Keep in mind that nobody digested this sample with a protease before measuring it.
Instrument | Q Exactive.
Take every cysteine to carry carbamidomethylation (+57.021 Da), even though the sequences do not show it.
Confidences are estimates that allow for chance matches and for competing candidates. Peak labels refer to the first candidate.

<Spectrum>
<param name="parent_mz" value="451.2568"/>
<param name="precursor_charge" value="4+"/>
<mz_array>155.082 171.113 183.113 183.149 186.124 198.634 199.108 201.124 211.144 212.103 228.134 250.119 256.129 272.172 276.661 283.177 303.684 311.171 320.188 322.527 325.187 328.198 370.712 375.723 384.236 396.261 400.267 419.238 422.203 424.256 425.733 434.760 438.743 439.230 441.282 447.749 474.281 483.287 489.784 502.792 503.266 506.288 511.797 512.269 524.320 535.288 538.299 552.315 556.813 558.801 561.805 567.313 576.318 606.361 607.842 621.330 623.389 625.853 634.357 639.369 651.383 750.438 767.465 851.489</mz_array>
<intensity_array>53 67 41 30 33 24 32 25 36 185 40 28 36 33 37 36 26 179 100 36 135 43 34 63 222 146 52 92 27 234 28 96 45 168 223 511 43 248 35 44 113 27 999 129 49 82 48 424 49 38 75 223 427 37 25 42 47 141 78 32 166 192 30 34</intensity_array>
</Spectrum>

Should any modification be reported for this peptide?
No modifications to list.

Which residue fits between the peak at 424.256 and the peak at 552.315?
Difference 128.059, in line with glutamine (Q) (residue mass 128.059).

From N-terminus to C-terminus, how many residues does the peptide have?
16 residues long.

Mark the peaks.
400.267 y3 | 767.465 y6 | 384.236 y6^2 | 434.760 y7^2 | 483.287 y8^2 | 322.527 y8^3 | 511.797 y9^2 | 576.318 y10^2 | 625.853 y11^2 | 211.144 b2 | 325.187 b3 | 424.256 b4 | 552.315 b5 | 651.383 b6 | 750.438 y6-NH3 | 375.723 y6-NH3^2 | 851.489 y7-NH3 | 474.281 y8-H2O^2 | 502.792 y9-H2O^2 | 567.313 y10-H2O^2 | 535.288 b5-NH3 | 634.357 b6-NH3 | 183.149 a2 | 396.261 a4 | 524.320 a5 | 623.389 a6 | 155.082 internal GP | 171.113 internal PT-CO | 199.108 internal PT | 212.103 internal PN | 228.134 internal VQ | 256.129 internal GPT | 311.171 internal PNV | 439.230 internal PNVQ | 538.299 internal PNVQV

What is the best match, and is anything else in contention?
LPNVQVEGPTPNRPRK
ID confidence: 0.98

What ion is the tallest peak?
m/z 511.797 is assigned as y9^2, that is, the last 9 residues (GPTPNRPRK), charge 2+.